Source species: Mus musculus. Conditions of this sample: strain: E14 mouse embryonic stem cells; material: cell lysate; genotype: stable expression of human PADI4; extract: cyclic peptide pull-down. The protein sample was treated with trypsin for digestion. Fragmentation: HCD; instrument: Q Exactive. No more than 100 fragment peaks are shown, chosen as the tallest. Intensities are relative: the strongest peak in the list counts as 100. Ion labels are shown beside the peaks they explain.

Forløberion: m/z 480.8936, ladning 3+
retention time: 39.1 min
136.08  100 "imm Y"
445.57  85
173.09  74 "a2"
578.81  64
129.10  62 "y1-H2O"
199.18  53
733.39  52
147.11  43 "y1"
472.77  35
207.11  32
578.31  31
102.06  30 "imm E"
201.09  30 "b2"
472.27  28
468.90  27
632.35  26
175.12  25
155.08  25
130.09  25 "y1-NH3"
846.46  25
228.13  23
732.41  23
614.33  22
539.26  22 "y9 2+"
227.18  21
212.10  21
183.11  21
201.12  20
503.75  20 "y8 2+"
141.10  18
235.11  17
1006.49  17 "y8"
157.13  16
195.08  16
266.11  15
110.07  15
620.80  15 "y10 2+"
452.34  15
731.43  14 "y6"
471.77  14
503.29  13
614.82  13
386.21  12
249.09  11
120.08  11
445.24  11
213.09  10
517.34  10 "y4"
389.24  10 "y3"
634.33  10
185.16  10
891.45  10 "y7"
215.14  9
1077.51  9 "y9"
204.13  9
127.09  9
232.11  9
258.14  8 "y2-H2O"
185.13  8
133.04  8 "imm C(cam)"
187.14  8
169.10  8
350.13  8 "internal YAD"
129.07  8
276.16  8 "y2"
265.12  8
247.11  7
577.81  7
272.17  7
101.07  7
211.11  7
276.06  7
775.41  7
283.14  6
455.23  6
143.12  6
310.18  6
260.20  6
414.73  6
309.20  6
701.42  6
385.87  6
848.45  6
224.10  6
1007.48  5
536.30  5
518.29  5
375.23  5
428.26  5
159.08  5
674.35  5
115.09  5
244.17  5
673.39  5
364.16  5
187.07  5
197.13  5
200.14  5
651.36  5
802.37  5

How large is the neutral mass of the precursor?
Computed: 1439.659 Da. Method: (m/z − 1.00728) × 3.

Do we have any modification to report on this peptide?
Yes, the following: carbamidomethylation on C6.

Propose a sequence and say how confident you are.
AEYADC[Carbamidomethyl]VDKLEK 99%

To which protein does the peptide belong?
Nucleoporin NUP188 (Nup188, Q6ZQH8), residues 156 to 167.

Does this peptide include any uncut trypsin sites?
Missed cleavages: 1; C-terminal to K9.

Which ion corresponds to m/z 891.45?
mz=891.45; ion=y7; description=the last 7 residues (CVDKLEK), charge 1+